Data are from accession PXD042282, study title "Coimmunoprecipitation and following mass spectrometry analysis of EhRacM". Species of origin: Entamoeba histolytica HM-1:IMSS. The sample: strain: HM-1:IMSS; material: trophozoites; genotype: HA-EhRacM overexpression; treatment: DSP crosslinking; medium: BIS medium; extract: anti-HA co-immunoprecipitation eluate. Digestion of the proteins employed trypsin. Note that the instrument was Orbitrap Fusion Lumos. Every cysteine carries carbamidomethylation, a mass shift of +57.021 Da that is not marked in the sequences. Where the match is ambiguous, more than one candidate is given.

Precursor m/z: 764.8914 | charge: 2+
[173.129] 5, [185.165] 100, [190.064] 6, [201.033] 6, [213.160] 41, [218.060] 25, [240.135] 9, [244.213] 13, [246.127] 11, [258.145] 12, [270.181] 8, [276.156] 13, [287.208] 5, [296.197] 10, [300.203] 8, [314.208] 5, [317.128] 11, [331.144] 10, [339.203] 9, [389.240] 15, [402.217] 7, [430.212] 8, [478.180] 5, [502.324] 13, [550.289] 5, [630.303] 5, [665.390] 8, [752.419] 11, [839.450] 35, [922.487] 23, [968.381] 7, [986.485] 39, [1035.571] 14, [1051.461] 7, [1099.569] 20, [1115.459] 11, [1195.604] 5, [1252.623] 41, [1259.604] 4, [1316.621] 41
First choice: IVGCIM(ox)SSYLLEK
Estimated confidence: 0.99
PTMs: oxidation on M6 | Theoretical neutral mass: 1527.7677 Da | Intensity explained: 83% | Bond coverage: 10 of 12 | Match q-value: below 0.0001 | Protein: Myosin heavy chain (EHI_110180, C4LU72) | Position in protein: 271-283 | Species: Entamoeba histolytica | Neutral mass: 1527.768 Da | Residues the ladder does not order: I1-V2, E12-K13
Fragment matches:
mz,ion
185.165,a2
190.064,internal GC-28
213.160,b2
218.060,internal GC
258.145,y2-18
270.181,b3
276.156,y2
317.128,internal VGC
331.144,internal GCI
389.240,y3
402.217,a4
430.212,b4
478.180,internal GCIM(ox)
502.324,y4
550.289,y9(2+)
630.303,y10(2+)
665.390,y5
752.419,y6
839.450,y7
922.487,y8-64
986.485,y8
1035.571,y9-64
1099.569,y9
1195.604,y10-64
1252.623,y11-64
1259.604,y10
1316.621,y11